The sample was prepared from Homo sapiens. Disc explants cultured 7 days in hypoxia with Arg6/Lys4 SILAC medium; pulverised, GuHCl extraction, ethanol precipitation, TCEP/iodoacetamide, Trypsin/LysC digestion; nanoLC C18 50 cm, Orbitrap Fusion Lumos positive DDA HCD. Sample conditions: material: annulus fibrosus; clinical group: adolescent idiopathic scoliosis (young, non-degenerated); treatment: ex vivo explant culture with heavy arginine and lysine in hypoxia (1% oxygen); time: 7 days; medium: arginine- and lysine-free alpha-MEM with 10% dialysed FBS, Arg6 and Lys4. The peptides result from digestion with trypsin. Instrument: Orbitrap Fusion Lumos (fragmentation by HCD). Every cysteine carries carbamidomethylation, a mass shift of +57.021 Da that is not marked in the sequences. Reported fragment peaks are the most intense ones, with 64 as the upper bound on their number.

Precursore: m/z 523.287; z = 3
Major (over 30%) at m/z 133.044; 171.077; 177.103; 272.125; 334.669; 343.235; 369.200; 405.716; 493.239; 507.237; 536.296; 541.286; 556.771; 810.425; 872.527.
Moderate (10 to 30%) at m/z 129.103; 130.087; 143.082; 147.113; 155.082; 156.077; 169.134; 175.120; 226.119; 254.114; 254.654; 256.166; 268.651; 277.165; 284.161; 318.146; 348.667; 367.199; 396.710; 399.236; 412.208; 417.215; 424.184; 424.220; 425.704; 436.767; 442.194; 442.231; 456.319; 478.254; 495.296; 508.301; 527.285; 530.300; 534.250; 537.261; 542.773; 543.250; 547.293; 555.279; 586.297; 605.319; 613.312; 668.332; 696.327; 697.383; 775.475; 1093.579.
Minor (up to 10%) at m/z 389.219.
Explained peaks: 147.113 = y1 | 343.235 = y3 | 456.319 = y4 | 775.475 = y7 | 872.527 = y8 | 436.767 = y8^2 | 399.236 = b3 | 536.296 = b4 | 268.651 = b4^2 | 696.327 = b5 | 348.667 = b5^2 | 425.704 = b7^2 | 507.237 = b8^2 | 556.771 = b9^2 | 613.312 = b10^2 | 129.103 = y1-H2O | 130.087 = y1-NH3 | 508.301 = a4 | 668.332 = a5 | 318.146 = int(PGY) | 417.215 = int(PGYV) | 530.300 = int(PGYVL) | 133.044 = imm. C(cam)
Peptide call: REIHCPGYVLPVK 0.99
Modifications: only the fixed ones
Molecular formula: C71H114N20O18S
Calculated mass: 1566.8341 Da
Explained intensity: 37%
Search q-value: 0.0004
Protein's organism: Homo sapiens
Measured neutral mass: 1566.839 Da
Residues whose order the peaks leave open: R1-I3, P11-V12